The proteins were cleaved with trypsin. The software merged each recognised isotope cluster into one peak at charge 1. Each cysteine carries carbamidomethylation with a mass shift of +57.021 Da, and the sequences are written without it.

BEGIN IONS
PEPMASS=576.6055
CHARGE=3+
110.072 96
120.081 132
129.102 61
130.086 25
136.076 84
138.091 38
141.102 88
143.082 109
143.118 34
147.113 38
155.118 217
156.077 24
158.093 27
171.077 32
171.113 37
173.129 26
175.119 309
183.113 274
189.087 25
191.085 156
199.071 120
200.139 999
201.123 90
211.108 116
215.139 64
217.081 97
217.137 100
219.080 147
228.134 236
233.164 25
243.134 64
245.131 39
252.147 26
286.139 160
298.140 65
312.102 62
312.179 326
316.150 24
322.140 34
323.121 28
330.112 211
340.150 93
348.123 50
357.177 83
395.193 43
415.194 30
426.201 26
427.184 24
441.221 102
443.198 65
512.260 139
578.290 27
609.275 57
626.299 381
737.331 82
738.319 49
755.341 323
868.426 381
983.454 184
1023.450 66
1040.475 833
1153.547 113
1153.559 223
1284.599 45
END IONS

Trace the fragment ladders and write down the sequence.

The precursor at m/z 576.6055 with charge 3+ has a neutral mass of 1726.795 Da.

y ladder from the C-terminus, baseline water + proton = 19.018:
y1 175.119: +156.101 = R
y2 312.179: +137.060 = H
y3 441.221: +129.042 = E
y4 512.260: +71.039 = A
y5 626.299: +114.039 = N
y6 755.341: +129.042 = E
y7 868.426: +113.085 = L/I
y8 983.454: +115.028 = D
y9 1040.475: +57.021 = G
y10 1153.559: +113.084 = L/I
y11 1284.599: +131.040 = M
From the final y ion to the full peptide (MH+): 443.20 = a gap that this step does not resolve

Starting from a proton (1.007), the b series reads from the N-terminus:
b2 228.134: +227.127 = a mass that would fit A + R, or L/I + N, or Q + V
b3 357.177: +129.043 = E

Joining the ladders at b 357.177 and y 1284.599: 87.03 = S

Sequence with mass gaps: <227.127>ESMLGDLENAEHR. L = Leu or Ile.

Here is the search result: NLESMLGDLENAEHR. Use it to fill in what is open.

227.127: NL, 227.127 by calculation
The whole peptide comes to 1726.794 Da, against 1726.795 measured.

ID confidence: 0.99
Peak assignments: 110.072 = Imm-H, 143.118 = LG-CO internal, 158.093 = y1-NH3+, 171.113 = LG internal, 175.119 = y1+, 189.087 = ES-CO internal, 191.085 = SM-CO internal, 199.071 = ES-H2O internal, 200.139 = a2+, 211.108 = b2-NH3+, 215.139 = LE-CO internal, 217.081 = ES internal, 217.137 = ML-CO internal, 219.080 = SM internal, 228.134 = b2+, 243.134 = LE internal, 245.131 = ML internal, 286.139 = LGD internal, 312.179 = y2+, 330.112 = ESM-H2O internal, 340.150 = b3-NH3+, 348.123 = ESM internal, 357.177 = b3+, 426.201 = b4-H2O+, 427.184 = b4-NH3+, 441.221 = y3+, 512.260 = y4+, 609.275 = y5-NH3+, 626.299 = y5+, 737.331 = y6-H2O+, 738.319 = y6-NH3+, 755.341 = y6+, 868.426 = y7+, 983.454 = y8+, 1023.450 = y9-NH3+, 1040.475 = y9+, 1153.559 = y10+, 1284.599 = y11+